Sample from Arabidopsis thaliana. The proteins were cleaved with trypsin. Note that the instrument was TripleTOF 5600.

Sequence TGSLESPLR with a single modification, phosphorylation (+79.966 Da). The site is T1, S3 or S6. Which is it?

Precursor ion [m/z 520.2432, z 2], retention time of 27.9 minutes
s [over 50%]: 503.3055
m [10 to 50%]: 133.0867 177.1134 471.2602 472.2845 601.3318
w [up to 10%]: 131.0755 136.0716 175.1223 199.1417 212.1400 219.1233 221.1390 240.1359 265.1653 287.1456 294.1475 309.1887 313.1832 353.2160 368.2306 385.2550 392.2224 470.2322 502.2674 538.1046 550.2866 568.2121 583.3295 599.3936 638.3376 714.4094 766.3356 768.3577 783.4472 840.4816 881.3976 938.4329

The location is S3: TGS[Phospho]LESPLR. Modification at S3 explains y7 at 881.3976 and y8 at 938.4329; modification at T1 does not. A modification at S3 accounts for y4 at 472.2845, y5 at 601.3318 and y6 at 714.4094, whereas one at S6 does not.

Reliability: 0.99
Interpreted peaks: y1 = 175.1223, y3-NH3 = 368.2306, y3 = 385.2550, y7-H3PO4^2 = 392.2224, b5-H3PO4 = 470.2322, precursor-H3PO4^2 = 471.2602, y4 = 472.2845, b5 = 568.2121, y5-H2O = 583.3295, y5 = 601.3318, y6 = 714.4094, y7-H3PO4 = 783.4472, y7 = 881.3976, y8 = 938.4329